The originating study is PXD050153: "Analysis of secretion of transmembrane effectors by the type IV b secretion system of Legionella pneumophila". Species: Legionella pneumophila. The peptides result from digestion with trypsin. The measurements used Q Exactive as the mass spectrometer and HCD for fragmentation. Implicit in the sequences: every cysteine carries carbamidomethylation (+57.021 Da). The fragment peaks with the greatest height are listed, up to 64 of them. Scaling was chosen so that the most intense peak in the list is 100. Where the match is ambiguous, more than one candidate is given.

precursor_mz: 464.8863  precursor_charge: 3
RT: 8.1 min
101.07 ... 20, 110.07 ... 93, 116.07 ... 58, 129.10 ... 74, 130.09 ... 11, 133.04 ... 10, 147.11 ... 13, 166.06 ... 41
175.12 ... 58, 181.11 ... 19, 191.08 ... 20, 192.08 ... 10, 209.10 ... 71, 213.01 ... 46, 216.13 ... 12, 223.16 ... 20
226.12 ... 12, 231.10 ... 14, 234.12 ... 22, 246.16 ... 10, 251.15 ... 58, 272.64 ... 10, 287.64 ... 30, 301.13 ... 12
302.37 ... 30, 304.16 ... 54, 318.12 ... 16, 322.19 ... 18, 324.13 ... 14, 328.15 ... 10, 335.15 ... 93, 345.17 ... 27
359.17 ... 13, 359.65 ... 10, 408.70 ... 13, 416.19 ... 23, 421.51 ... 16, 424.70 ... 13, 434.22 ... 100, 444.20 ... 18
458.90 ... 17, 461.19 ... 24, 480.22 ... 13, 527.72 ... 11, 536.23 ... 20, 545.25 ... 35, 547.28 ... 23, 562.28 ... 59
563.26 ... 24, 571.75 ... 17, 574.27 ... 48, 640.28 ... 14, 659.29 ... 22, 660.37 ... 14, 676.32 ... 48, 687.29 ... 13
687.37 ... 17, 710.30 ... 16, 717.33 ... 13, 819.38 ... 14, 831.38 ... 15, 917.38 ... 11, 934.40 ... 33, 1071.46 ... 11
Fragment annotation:
y1 175.12
y2 335.15
y3 434.22
y4 562.28
y5 676.32
y6 819.38
y7 934.40
y8 1071.46
y8++ 536.23
y9++ 571.75
y10++ 640.28
b2 251.15
b3 322.19
b5 574.27
b5++ 287.64
b6 717.33
b6++ 359.17
b7 831.38
b7++ 416.19
b8++ 480.22
y2-NH3 318.12
y4-NH3 545.25
y5-NH3 659.29
y7-NH3 917.38
y8-NH3++ 527.72
a2 223.16
int(HA-CO) 181.11
int(HA) 209.10
int(AHD) 324.13
int(HAHD) 461.19
Q immonium 101.07
H immonium 110.07
C(cam) immonium 133.04
Peptide: LHAHDE(me)NQVCR - fairly high, 90%
PTMs: methylation on E6 | Elemental formula: C56H89N21O19S | Theoretical neutral mass: 1391.6364 Da | Matched intensity: 61% | Bond coverage: 10 of 10 | Measured neutral mass: 1391.637 Da | Order not shown by the fragments: none